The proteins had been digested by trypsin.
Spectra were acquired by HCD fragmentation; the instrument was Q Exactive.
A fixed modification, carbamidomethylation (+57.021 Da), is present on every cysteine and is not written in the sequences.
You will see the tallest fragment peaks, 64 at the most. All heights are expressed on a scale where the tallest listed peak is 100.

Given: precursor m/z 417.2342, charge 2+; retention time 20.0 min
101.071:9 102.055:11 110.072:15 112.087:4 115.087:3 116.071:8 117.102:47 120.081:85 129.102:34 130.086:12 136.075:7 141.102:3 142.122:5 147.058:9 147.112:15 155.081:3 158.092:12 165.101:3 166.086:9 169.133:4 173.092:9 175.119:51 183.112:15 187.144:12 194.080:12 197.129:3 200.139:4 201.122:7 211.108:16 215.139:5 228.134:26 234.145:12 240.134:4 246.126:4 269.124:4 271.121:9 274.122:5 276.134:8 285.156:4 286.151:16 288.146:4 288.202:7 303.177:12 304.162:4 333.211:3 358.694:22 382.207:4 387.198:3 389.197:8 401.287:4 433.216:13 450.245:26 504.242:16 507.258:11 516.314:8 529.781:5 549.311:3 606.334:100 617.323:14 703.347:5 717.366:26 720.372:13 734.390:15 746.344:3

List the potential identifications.
VQGVFQR
Certainty: 0.99

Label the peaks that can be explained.
ion	m/z
immonium Q	101.071
immonium R-NH3	112.087
immonium F	120.081
y1-NH3	158.092
y1	175.119
a2	200.139
b2-NH3	211.108
b2	228.134
internal-FQ	276.134
b3	285.156
y2-NH3	286.151
y2	303.177
y3-NH3	433.216
y3	450.245
y4	549.311
y5	606.334
y6-NH3	717.366
y6	734.390

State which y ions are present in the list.
y1, y2, y3, y4, y5 and y6.

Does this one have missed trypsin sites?
Count: 0.

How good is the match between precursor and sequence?
That is an error of -2.0 ppm, since the calculated m/z is 417.2350.

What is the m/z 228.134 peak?
Ion b2 is the peak at m/z 228.134: the first 2 residues (VQ), charge 1+.